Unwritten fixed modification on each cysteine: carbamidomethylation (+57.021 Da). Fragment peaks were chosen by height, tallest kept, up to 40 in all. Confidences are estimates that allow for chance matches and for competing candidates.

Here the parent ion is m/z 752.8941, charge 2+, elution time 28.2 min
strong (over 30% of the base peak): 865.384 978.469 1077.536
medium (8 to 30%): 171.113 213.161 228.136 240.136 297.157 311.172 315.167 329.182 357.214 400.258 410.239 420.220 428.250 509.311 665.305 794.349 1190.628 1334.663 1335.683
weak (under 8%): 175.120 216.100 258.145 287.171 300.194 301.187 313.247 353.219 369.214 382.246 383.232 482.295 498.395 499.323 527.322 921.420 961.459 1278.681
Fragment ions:
978.469,y9
865.384,y8
1077.536,y10
794.349,y7
428.250,b5
400.258,a5
410.239,b5-H2O
171.113,b2
315.167,b4
1190.628,y11
329.182,internal AGSL
665.305,y6
1334.663,y13
297.157,b4-H2O
228.136,b3
240.136,internal GSL-H2O
357.214,internal GSLV
509.311,b6-H2O
213.161,internal LV
420.220,y4
175.120,y1
216.100,internal AGS
258.145,internal GSL
527.322,b6
499.323,a6
287.171,a4
300.194,internal SLV
Suggested sequence: VAGSLVIAENMSGTR 99%
Elemental formula: C62H109N19O22S
Share of listed intensity explained: 87%
Backbone bonds with an ion: 10 of 14
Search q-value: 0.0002
Neutral mass: 1503.774 Da

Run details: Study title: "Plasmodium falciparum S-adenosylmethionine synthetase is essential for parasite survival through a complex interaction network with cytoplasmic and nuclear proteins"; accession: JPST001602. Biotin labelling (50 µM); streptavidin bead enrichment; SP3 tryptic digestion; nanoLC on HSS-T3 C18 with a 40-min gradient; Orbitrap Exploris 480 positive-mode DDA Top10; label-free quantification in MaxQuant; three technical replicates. Sample details: organism: Plasmodium falciparum; strain: NF54; extract: streptavidin pull-down of biotinylated proteins; method: nanoLC-MS/MS Orbitrap Exploris 480 DDA positive mode. Digestion of the proteins employed trypsin. Spectra were acquired by HCD fragmentation.